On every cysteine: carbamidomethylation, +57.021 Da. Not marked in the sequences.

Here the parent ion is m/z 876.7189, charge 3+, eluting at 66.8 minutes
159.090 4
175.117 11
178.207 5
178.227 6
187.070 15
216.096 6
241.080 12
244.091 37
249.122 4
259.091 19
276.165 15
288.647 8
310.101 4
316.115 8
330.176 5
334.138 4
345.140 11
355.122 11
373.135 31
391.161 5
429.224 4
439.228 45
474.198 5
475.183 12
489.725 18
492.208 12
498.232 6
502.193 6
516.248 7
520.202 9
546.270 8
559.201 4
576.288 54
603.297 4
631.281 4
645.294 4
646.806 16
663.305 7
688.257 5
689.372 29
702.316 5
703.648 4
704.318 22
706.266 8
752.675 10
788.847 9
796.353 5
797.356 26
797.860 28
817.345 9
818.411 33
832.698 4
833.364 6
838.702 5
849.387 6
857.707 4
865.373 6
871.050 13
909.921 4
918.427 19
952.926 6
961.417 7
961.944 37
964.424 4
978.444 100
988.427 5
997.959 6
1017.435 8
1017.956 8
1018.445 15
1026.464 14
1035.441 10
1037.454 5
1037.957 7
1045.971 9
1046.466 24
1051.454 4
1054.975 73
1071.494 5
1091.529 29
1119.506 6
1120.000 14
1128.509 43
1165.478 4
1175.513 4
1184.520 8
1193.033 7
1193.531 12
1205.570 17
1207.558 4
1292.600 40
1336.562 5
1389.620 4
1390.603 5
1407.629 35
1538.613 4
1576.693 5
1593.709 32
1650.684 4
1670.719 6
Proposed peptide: GGEEFGESK[GG]WDSNICELHYTR
ID confidence: 99%
PTMs: a diglycine remnant of ubiquitin on K9; Intensity explained: 85%; Cleavages seen: 20 of 20; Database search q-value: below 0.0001; Protein: E3 ubiquitin-protein ligase RNF213 (RNF213, Q63HN8); Position in protein: 404-424; Protein's organism: Homo sapiens
What each peak is:
159.090 → imm W
175.117 → y1
187.070 → internal GE
216.096 → a3
241.080 → internal EE-H2O
244.091 → b3
259.091 → internal EE
276.165 → y2
288.647 → y4++
316.115 → internal GEE
330.176 → internal SK[GG]
334.138 → internal EFG
345.140 → a4
355.122 → b4-H2O
373.135 → b4
429.224 → internal K[GG]W
439.228 → y3
489.725 → y7++
492.208 → a5
502.193 → b5-H2O
516.248 → internal ICEL
520.202 → b5
546.270 → y8++
576.288 → y4
631.281 → internal SK[GG]WD
645.294 → internal ESK[GG]W
646.806 → y10++
688.257 → b7-H2O
689.372 → y5
704.318 → y11++
706.266 → b7
788.847 → y12-NH3++
797.356 → y12++
797.860 → y12++ iso1
817.345 → b14-NH3++
818.411 → y6
838.702 → y19+++
857.707 → y20+++
871.050 → precursor-NH3+++
909.921 → y13-NH3++
918.427 → y13++
961.417 → y7-NH3
961.944 → y14++
978.444 → y7
1017.435 → b9-H2O
1017.956 → y15-NH3++
1026.464 → y15++
1035.441 → b9
1045.971 → y16-H2O++
1046.466 → y16-NH3++
1054.975 → y16++
1091.529 → y8
1119.506 → y17-H2O++
1120.000 → y17-NH3++
1128.509 → y17++
1184.520 → y18-NH3++
1193.033 → y18++
1193.531 → y18++ iso1
1205.570 → y9
1292.600 → y10
1389.620 → y11-H2O
1390.603 → y11-NH3
1407.629 → y11
1576.693 → y12-NH3
1593.709 → y12

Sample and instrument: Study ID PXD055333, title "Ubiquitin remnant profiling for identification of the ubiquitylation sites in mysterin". Sample organism: Homo sapiens. Recorded for this sample: strain: HEK293T; material: cells; genotype: mysterin RZ finger mutant (H4509A) overexpression; extract: K-ε-GG ubiquitin remnant peptide enrichment. The protease used was trypsin. Peptides were fragmented with HCD and the spectra were recorded on Orbitrap Fusion Lumos.